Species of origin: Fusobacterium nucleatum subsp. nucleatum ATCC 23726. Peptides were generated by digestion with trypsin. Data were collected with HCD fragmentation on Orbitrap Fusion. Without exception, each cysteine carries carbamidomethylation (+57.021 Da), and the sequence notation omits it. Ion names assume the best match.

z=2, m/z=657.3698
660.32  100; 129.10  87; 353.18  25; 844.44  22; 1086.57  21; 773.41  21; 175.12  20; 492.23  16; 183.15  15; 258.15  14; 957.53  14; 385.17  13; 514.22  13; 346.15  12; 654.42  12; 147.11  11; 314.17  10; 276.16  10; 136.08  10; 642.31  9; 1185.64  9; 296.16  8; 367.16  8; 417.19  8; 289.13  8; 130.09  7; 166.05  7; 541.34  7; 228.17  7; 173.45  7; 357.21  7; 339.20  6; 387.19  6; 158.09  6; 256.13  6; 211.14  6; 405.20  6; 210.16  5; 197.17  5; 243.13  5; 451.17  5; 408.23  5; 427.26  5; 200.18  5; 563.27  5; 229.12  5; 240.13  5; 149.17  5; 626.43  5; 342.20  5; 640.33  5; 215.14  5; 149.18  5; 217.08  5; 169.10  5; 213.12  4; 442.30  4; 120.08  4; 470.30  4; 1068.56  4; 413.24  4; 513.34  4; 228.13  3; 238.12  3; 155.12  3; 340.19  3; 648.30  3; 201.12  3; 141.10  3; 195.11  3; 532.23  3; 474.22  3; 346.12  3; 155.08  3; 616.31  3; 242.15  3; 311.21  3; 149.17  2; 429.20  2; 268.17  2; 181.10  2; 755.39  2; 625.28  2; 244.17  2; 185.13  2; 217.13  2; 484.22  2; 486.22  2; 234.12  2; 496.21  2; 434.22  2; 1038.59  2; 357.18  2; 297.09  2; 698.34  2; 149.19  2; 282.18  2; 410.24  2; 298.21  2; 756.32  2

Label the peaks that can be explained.
129.10 y1-H2O | 130.09 y1-NH3 | 141.10 PA-CO internal | 147.11 y1 | 169.10 PA internal | 185.13 LA internal | 200.18 a2 | 201.12 VE-CO internal | 210.16 b2-H2O | 211.14 b2-NH3 | 215.14 EL-CO internal | 217.08 SE internal | 228.17 b2 | 229.12 VE internal | 238.12 PAS-H2O internal | 243.13 EL internal | 256.13 PAS internal | 258.15 y2-H2O | 276.16 y2 | 282.18 ALP internal | 296.16 ELA-H2O internal | 298.21 LAL internal | 314.17 ELA internal | 339.20 b3-H2O | 340.19 b3-NH3 | 342.20 VEL internal | 346.12 SEE internal | 357.21 b3 | 385.17 PASE internal | 387.19 y3-H2O | 405.20 y3 | 413.24 VELA internal | 427.26 ELAL internal | 442.30 a4 | 470.30 b4 | 474.22 y4-H2O | 492.23 y4 | 513.34 a5 | 514.22 PASEE internal | 541.34 b5 | 563.27 y5 | 626.43 a6 | 642.31 y6-H2O | 654.42 b6 | 660.32 y6 | 755.39 y7-H2O | 773.41 y7 | 844.44 y8 | 957.53 y9 | 1038.59 b10 | 1068.56 y10-H2O | 1086.57 y10 | 1185.64 y11

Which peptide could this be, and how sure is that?
KVELALPASEEK (confidence 99%)

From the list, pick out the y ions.
y1, y2, y3, y4, y5, y6, y7, y8, y9, y10 and y11.

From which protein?
Uncharacterized protein (HMPREF0397_0003, D5R9W8), residues 295 to 306.

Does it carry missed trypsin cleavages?
Cleavage did not occur after K1; the total is 1.

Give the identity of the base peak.
m/z 660.32 = y6; the last 6 residues (PASEEK), charge 1+.